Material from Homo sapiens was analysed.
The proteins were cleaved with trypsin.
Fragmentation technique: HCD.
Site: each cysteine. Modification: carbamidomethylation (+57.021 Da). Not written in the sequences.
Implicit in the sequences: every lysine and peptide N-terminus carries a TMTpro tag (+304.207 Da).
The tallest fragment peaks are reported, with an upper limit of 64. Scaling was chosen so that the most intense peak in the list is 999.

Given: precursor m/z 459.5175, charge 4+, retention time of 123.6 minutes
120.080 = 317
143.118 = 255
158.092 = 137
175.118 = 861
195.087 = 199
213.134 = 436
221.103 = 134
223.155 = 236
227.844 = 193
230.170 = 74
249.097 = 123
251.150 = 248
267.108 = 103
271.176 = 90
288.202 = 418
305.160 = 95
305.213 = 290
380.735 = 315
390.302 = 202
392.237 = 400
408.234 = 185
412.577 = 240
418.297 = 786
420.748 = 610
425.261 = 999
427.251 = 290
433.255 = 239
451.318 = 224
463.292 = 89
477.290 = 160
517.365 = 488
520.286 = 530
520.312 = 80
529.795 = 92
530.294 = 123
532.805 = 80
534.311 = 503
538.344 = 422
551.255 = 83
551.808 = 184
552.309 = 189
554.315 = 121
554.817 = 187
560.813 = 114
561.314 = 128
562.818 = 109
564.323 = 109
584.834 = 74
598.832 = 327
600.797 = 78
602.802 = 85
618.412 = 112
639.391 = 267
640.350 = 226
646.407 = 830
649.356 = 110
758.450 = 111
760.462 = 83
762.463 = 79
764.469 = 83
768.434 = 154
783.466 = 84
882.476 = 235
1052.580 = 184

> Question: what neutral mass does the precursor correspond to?
1834.041 Da, i.e. (m/z − 1.00728) × 4.

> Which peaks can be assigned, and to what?
175.12 → y1
288.20 → y2
425.26 → y3
213.13 → y3(2+)
538.34 → y4
639.39 → y5
768.43 → y6
882.48 → y7
1052.58 → y9
418.30 → b1
517.37 → b2
646.41 → b3
783.47 → b4
392.24 → b4(2+)
420.75 → b5(2+)
477.29 → b6(2+)
534.31 → b7(2+)
598.83 → b8(2+)
649.36 → b9(2+)
554.32 → b12(3+)
158.09 → y1-NH3
271.18 → y2-NH3
408.23 → y3-NH3
640.35 → b9-H2O(2+)
390.30 → a1
618.41 → a3
195.09 → int. HG
223.16 → int. IH-CO
249.10 → int. EH-H2O
251.15 → int. IH
267.11 → int. EH
305.21 → tag ion

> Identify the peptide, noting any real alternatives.
* LVEHGLNETIHIR [99%]

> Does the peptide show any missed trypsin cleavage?
The peptide contains none.

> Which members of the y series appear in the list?
y1, y2, y3, y4, y5, y6, y7 and y9.

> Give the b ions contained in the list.
b1, b2, b3, b4, b5, b6, b7, b8, b9 and b12.

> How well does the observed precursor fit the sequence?
Using the theoretical m/z of 459.5169, one obtains an error of +1.3 ppm.